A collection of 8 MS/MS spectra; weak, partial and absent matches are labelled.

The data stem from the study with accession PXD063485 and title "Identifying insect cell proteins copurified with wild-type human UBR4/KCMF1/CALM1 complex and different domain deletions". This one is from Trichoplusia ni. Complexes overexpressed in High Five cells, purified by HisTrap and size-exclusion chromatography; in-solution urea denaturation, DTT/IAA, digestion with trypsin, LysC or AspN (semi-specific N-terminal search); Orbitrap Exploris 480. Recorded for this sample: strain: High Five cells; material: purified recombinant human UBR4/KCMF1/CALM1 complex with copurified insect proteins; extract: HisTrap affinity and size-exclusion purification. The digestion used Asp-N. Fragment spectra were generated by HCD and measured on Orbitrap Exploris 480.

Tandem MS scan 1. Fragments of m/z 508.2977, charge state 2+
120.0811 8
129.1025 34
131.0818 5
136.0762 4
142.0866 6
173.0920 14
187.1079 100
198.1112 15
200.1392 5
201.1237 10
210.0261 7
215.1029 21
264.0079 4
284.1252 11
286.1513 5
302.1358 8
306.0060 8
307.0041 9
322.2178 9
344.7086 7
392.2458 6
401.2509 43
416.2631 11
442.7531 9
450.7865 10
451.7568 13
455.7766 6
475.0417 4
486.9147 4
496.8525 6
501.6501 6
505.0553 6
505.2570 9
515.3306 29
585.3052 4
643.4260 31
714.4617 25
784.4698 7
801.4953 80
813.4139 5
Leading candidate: DVSAKVRQL - 99%
Error: -1.3 ppm
Cleavages seen: 7 of 8
Peak identities: a(2) 187.1079; y(7) 801.4953; y(7) 2+ 401.2509; y(5) 643.4260; y(4) 515.3306; y(6) 714.4617; b(2) 215.1029; b(3)-H2O 284.1252; y(3) 416.2631; y(8) 2+ 450.7865; y(5) 2+ 322.2178; b(8) 2+ 442.7531; b(3) 302.1358; y(7)-NH3 784.4698; y(7)-H2O 2+ 392.2458; int(AK) 200.1392

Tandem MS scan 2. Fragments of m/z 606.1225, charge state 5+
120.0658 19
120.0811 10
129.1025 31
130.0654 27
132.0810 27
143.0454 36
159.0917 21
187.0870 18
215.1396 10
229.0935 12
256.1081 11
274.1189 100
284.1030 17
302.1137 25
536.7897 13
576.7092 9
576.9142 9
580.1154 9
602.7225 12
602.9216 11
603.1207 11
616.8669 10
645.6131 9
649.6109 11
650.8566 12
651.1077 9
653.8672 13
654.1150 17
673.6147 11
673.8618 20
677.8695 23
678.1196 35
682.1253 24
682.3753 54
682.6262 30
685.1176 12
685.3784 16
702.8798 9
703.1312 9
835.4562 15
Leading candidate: DWNNNASKKSLVNWHLQKKGESKTLT - 60% / other - 40%
Peak identities: a(2) 274.1189; b(2) 302.1137; imm(W) 159.0917; y(1) 120.0658; b(2)-H2O 284.1030; y(14) 2+ 835.4562; parent-NH3 5+ 602.7225; parent-NH3 5+ 13C2 603.1207; parent-NH3 5+ 13C 602.9216; y(11) 2+ 616.8669; y(2)-H2O 215.1396

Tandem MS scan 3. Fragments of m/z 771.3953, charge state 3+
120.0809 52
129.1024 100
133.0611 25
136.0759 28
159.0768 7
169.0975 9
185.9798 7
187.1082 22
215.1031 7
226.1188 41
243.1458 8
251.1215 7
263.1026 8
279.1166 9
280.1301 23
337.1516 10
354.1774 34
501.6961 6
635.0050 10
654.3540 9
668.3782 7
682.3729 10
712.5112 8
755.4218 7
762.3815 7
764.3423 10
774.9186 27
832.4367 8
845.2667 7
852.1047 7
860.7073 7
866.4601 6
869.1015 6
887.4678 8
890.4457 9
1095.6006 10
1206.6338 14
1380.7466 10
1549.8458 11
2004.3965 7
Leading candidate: DVKPDVKIEAPSTPAPQQMFN - 90%
Error: +5.3 ppm
Cleavages seen: 8 of 20
Peak identities: imm(F) 120.0809; int(PQQ) 354.1774; b(15) 2+ 774.9186; y(1) 133.0611; y(2) 280.1301; a(2) 187.1082; b(13) 1380.7466; y(6) 764.3423; b(10) 1095.6006; b(6) 654.3540; y(2)-NH3 263.1026; b(17) 2+ 887.4678; b(2) 215.1031

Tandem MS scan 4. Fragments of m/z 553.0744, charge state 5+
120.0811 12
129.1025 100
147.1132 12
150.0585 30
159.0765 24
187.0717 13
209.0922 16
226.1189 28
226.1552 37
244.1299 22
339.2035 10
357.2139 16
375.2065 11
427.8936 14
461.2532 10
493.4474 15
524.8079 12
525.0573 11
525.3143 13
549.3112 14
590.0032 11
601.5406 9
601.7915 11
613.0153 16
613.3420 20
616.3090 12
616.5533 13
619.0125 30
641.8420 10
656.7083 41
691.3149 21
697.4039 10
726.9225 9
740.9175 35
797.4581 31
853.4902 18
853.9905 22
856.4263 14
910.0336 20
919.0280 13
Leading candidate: DAIHDKAGEISEDVHEKASGFGHAIK - 60% / other - 40%
Peak identities: y(1)-H2O 129.1025; a(2) 159.0765; b(13) 2+ 691.3149; y(16) 2+ 856.4263; y(12) 3+ 427.8936; y(5) 525.3143; b(2) 187.0717; y(1) 147.1132; imm(F) 120.0811

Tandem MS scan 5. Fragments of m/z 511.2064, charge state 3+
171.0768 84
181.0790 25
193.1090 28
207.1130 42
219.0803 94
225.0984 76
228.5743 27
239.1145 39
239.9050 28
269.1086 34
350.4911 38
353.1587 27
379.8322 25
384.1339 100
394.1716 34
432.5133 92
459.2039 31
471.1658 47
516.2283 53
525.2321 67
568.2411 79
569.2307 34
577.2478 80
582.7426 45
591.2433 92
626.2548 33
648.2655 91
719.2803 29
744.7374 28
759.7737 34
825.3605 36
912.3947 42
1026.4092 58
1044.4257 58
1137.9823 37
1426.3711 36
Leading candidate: DMHSFTSHTHNMS - 99%
Error: -0.4 ppm
Cleavages seen: 6 of 12
Peak identities: b(3) 384.1339; a(2) 219.0803; b(10) 2+ 591.2433; b(11) 2+ 648.2655; b(9) 1044.4257; b(9)-H2O 1026.4092; b(4) 471.1658; b(6) 719.2803; int(THN) 353.1587

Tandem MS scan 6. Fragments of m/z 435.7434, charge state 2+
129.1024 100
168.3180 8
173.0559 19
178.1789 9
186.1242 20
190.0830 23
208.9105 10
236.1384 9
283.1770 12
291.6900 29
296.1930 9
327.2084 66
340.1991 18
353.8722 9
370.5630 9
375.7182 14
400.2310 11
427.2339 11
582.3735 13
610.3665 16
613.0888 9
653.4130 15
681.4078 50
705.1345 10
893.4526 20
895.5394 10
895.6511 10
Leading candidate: DRKPLANG - 90%
Error: +0.4 ppm
Cleavages seen: 3 of 7
Peak identities: b(6) 681.4078; y(2) 190.0830; y(2)-NH3 173.0559; b(5) 610.3665; a(6) 653.4130; a(5) 582.3735; parent-NH3 2+ 427.2339; b(3) 400.2310

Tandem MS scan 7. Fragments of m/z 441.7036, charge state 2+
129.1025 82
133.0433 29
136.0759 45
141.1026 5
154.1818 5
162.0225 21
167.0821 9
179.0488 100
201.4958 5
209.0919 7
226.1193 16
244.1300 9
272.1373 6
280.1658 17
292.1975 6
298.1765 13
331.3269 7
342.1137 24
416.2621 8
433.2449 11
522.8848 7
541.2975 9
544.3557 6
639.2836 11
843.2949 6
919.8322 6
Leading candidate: DKPSLYC(cam) - 95%
Error: -3.0 ppm
Cleavages seen: 3 of 6
Peak identities: y(1) 179.0488; imm(Y) 136.0759; imm(C(cam)) 133.0433; y(2) 342.1137; int(PSL-H2O) 280.1658; b(2)-H2O 226.1193; int(PSL) 298.1765; y(5) 639.2836; b(2) 244.1300; b(5) 541.2975

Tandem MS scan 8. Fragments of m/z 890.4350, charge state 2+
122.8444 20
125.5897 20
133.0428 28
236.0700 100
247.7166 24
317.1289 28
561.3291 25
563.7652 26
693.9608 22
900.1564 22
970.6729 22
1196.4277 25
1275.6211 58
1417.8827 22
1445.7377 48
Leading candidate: DEVSERMLTTLIGVC(cam)G - 60% / other - 40%
Peak identities: y(2) 236.0700; b(11) 1275.6211; b(13) 1445.7377; y(3)-H2O 317.1289; imm(C(cam)) 133.0428